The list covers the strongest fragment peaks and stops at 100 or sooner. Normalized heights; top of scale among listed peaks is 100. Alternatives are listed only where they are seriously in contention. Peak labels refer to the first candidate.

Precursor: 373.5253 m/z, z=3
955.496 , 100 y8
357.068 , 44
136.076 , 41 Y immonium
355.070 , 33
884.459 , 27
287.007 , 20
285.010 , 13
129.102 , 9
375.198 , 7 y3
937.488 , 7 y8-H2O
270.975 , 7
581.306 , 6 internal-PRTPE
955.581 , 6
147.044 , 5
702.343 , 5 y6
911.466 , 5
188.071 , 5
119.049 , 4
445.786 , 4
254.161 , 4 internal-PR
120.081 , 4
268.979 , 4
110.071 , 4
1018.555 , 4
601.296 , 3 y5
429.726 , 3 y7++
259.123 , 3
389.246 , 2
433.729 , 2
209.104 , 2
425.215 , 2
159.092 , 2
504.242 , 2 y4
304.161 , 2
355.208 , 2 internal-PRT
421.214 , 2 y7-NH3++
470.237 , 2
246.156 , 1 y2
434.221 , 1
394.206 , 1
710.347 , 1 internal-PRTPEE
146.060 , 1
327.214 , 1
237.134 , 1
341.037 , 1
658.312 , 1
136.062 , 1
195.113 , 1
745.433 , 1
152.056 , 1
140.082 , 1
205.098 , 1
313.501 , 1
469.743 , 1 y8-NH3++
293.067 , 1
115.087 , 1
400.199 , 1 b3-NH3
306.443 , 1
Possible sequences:
* YPRTPEERA (very strong, 99%)
Chemical formula: C48H75N15O16; Error: +2.2 ppm; Explained intensity: 45%; Cleavages seen: 7 of 8; Source protein: NADH dehydrogenase [ubiquinone] 1 beta subcomplex subunit 8, mitochondrial (NDUFB8, O95169); Protein positions: 41-49; Precursor neutral mass: 1117.554 Da

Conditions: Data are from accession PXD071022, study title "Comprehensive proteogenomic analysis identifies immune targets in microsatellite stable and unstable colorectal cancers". Species of origin: Homo sapiens. The sample: material: primary tumor tissue (colon); clinical group: colorectal adenocarcinoma; extract: HLA class I peptides (W6/32 immunoprecipitation). No protease was used to prepare these peptides. What were the spectra measured on? Orbitrap Ascend.